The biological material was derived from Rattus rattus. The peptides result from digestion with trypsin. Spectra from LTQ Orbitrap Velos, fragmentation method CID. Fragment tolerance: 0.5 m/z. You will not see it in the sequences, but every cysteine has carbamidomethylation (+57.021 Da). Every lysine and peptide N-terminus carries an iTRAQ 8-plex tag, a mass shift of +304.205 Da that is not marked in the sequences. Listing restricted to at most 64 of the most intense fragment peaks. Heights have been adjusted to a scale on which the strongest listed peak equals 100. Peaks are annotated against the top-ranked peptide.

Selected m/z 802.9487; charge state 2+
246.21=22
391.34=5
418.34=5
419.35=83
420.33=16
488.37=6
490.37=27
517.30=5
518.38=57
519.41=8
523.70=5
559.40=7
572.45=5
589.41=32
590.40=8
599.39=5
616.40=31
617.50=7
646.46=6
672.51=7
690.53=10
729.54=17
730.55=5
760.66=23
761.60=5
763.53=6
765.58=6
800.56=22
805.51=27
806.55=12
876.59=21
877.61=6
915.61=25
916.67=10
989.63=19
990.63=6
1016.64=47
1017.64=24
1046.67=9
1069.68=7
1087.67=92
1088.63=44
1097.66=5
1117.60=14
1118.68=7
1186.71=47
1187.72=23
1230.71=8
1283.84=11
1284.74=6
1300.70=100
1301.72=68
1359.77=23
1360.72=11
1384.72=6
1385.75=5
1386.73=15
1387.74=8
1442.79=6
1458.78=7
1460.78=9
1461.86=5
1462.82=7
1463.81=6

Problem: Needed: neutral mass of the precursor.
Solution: Subtract 1.00728 from the m/z and multiply the result by 2: 1603.883 Da.

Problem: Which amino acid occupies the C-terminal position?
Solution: R, arginine.

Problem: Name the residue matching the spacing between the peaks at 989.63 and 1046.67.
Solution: The spacing of 57.04 matches glycine (G), whose residue mass is 57.02.

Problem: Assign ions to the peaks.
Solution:
| m/z | ion |
|---|---|
| 246.21 | y2 |
| 391.34 | a1 |
| 419.35 | b1 |
| 420.33 | b1 iso1 |
| 488.37 | y4 |
| 490.37 | a2 |
| 518.38 | b2 |
| 519.41 | b2 iso1 |
| 559.40 | y5 |
| 572.45 | b3-17 |
| 589.41 | b3 |
| 590.40 | b3 iso1 |
| 599.39 | y6-17 |
| 616.40 | y6 |
| 617.50 | y6 iso1 |
| 672.51 | b4-18 |
| 690.53 | b4 |
| 729.54 | y7 |
| 730.55 | y7 iso1 |
| 800.56 | y8 |
| 805.51 | b5 |
| 806.55 | b5 iso1 |
| 876.59 | b6 |
| 877.61 | b6 iso1 |
| 915.61 | y9 |
| 916.67 | y9 iso1 |
| 989.63 | b7 |
| 990.63 | b7 iso1 |
| 1016.64 | y10 |
| 1017.64 | y10 iso1 |
| 1046.67 | b8 |
| 1069.68 | y11-18 |
| 1087.67 | y11 |
| 1088.63 | y11 iso1 |
| 1117.60 | b9 |
| 1118.68 | b9 iso1 |
| 1186.71 | y12 |
| 1187.72 | y12 iso1 |
| 1230.71 | b10 |
| 1359.77 | b11 |
| 1360.72 | b11 iso1 |

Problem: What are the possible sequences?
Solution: NVATDALGALEAR
Match confidence: 99%

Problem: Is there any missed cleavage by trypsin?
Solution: It has none.

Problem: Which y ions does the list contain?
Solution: y2, y4, y5, y6, y7, y8, y9, y10, y11 and y12.

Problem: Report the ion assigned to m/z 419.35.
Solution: m/z 419.35, ion b1, the first residue (N), charge 1+.

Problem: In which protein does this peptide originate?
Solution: Receptor expression-enhancing protein 6 (Reep6, Q5XI60, Rattus norvegicus), residues 16 to 28.